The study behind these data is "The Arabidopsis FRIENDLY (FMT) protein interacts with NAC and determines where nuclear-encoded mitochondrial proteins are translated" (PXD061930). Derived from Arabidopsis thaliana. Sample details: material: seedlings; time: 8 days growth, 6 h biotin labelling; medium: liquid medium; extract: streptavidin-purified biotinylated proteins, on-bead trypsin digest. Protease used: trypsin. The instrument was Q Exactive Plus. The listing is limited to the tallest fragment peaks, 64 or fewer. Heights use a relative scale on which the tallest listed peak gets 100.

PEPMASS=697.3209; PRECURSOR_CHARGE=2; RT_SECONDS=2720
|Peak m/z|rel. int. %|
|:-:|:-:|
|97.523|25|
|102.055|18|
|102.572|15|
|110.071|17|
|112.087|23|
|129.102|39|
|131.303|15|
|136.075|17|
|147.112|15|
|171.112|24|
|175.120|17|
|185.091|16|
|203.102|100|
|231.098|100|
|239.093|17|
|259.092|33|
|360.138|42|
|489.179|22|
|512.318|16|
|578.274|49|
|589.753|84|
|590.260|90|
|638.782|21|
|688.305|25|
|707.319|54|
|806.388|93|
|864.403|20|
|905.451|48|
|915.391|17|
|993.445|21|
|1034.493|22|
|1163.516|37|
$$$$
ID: TEEEVVEGEGTSK (0.99)
Chemical formula: C56H92N14O27; Cleavages seen: 7 of 12; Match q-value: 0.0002; Observed mass: 1392.627 Da; Order taken from the database: T1-E2, G8-S12
Peak identities: y1 147.112; y6 578.274; y7 707.319; y8 806.388; y9 905.451; y10 1034.493; b2 231.098; b3 360.138; b4 489.179; y1-H2O 129.102; a2 203.102; precursor-H2O++ 688.305; EE internal 259.092; E immonium 102.055